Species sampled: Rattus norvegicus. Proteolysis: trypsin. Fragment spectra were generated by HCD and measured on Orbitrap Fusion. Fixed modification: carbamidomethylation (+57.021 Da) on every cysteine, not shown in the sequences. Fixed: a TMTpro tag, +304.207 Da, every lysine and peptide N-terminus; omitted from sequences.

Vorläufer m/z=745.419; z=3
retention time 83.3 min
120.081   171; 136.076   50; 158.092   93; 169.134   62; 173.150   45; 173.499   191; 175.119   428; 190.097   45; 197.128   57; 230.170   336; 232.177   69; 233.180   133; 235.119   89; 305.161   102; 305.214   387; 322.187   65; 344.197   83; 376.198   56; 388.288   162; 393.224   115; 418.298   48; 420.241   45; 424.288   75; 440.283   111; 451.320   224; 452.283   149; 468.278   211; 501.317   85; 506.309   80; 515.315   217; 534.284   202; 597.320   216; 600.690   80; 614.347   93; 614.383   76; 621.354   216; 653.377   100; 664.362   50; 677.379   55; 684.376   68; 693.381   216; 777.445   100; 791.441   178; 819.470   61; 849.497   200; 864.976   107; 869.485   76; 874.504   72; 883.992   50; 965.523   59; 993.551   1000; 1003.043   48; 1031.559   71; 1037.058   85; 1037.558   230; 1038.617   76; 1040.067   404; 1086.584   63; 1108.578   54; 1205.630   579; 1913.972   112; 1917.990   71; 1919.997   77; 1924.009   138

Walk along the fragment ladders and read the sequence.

The precursor ion (m/z 745.419, charge 3+) has a neutral mass of 2233.235 Da.

y ladder from the C-terminus, baseline water + proton = 19.018:
y1 175.119: +156.101 = R
y2 322.187: +147.068 = F
y3 393.224: +71.037 = A
y4 506.309: +113.085 = L/I
y5 653.377: +147.068 = F
y7 849.497: +196.120 = perhaps P + V (order unknown)
y9 993.551: +144.054 = perhaps G + S (order unknown)
y10 1108.578: +115.027 = D
y11 1205.630: +97.052 = P
Delta (MH+ - last y): 1028.61 = an unresolved gap

b ions read from the N-terminal end; the starting point is a proton (1.007):
b1 468.278: +467.271 = Y with the terminal +304.21
b2 597.320: +129.042 = E

b 597.320 plus y 1205.630 differs from the neutral mass plus two protons by 432.30 = K(+304.21)

These steps get as far as YEKPD[144.054 Da][196.120 Da]FLAFR, leaving the gaps open. Read L as L or I.

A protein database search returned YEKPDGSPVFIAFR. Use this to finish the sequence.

GS weighs 144.053, for the gap of 144.054.
PV weighs 196.121, for the gap of 196.120.
The peptide's calculated mass is 2233.239 Da.

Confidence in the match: 99%
Peak assignments: F immonium = 120.081 | Y immonium = 136.076 | y1-NH3 = 158.092 | int. PV-CO = 169.134 | y1 = 175.119 | int. PV = 197.128 | y2-NH3 = 305.161 | cleaved tag = 305.214 | y2 = 322.187 | int. PVF = 344.197 | y3-NH3 = 376.198 | y3 = 393.224 | a1 = 440.283 | b1 = 468.278 | y4 = 506.309 | b3++ = 515.315 | b2 = 597.320 | b5++ = 621.354 | y5 = 653.377 | b7-H2O++ = 684.376 | b7++ = 693.381 | b9++ = 791.441 | y12++ = 819.470 | y7 = 849.497 | b10++ = 864.976 | y13++ = 883.992 | y9 = 993.551 | y10 = 1108.578 | y11 = 1205.630